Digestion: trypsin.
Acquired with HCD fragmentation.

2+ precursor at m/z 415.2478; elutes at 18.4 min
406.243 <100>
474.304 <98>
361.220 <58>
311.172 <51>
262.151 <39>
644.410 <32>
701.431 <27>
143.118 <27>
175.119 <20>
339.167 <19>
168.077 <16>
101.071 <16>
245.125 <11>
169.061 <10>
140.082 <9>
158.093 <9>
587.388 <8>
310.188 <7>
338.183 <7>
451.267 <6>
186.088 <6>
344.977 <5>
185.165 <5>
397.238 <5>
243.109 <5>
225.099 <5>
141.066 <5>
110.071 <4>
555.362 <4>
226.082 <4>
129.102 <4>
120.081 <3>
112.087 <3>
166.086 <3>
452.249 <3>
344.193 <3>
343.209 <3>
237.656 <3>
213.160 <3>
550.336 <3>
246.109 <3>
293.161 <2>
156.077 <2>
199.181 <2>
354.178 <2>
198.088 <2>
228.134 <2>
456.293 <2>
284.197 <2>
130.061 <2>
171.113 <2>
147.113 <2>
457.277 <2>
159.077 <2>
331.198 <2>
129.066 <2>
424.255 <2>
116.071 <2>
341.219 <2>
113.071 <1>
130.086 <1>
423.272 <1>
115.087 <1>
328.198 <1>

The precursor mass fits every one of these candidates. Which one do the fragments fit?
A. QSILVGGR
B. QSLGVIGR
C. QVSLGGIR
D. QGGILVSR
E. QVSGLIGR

D
b and y ion matches: 2 for A, 2 for B, 3 for C, 10 for D and 3 for E.

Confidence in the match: 0.99
Fragment matches: 406.243 precursor-H2O 2+, 474.304 y(4), 361.220 y(3), 262.151 y(2), 644.410 y(6), 701.431 y(7), 143.118 internal GI-CO, 175.119 y(1), 339.167 b(4)-NH3, 168.077 b(2)-H2O, 101.071 a(1), 245.125 y(2)-NH3, 169.061 b(2)-NH3, 158.093 a(2), 587.388 y(5), 338.183 b(4)-H2O, 451.267 b(5)-H2O, 186.088 b(2), 185.165 internal LV-CO, 243.109 b(3), 225.099 b(3)-H2O, 226.082 b(3)-NH3, 112.087 imm. R-NH3, 452.249 b(5)-NH3, 344.193 y(3)-NH3, 343.209 y(3)-H2O, 237.656 y(4) 2+, 213.160 internal LV, 550.336 b(6)-H2O, 228.134 internal GGI, 456.293 y(4)-H2O, 284.197 internal GIL, 171.113 internal GI, 457.277 y(4)-NH3, 341.219 internal GGIL